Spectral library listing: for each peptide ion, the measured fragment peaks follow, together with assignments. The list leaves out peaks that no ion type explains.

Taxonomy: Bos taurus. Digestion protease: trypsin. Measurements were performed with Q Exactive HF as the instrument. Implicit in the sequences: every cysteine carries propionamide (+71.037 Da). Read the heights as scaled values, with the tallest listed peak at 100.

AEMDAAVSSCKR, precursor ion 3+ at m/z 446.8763
  173.092|100 = a2
  651.323|90 = y5
  201.087|54 = b2
  750.394|44 = y6
  102.055|43 = immonium E
  569.769|36 = y10^2
  504.249|33 = y9^2
  318.111|30 = int MDA
  247.075|25 = int MD
  258.108|24 = int DAA
  104.053|22 = immonium M
  821.426|21 = y7
  175.119|18 = y1
  411.218|14 = y7^2
  389.148|14 = int MDAA
  564.288|14 = y4
  326.165|12 = y5^2
  892.463|10 = y8
  375.700|9 = y6^2
  187.072|9 = int DA
  1007.499|9 = y9
  159.077|8 = int DA-28
  560.762|7 = y10-18^2
  625.282|7 = y11-18^2
  357.177|7 = int DAAV
  477.260|6 = y3
  219.080|6 = int MD-28
How sure: 0.99

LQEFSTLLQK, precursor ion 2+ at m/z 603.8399
  86.097|100 = immonium L/I
  242.149|31 = b2
  120.081|25 = immonium F
  965.523|22 = y8
  689.416|13 = y6
  225.123|13 = b2-17
  147.112|13 = y1
  129.102|13 = y1-18
  388.254|12 = y3
  538.291|8 = y9-18^2
  101.071|8 = immonium Q
  102.055|7 = immonium E
  371.189|7 = b3
  84.081|7 = immonium K-17
  836.482|6 = y7
  258.142|5 = y2-17
How sure: 0.99

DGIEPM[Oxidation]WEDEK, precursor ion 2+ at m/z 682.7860
  286.138|100 = b3
  950.388|95 = y7
  886.397|62 = y7-64
  129.103|55 = y1-18
  258.145|54 = a3
  706.310|41 = y5
  475.697|27 = y7^2
  276.158|25 = y2
  147.114|24 = y1
  520.223|19 = y4
How sure: 0.99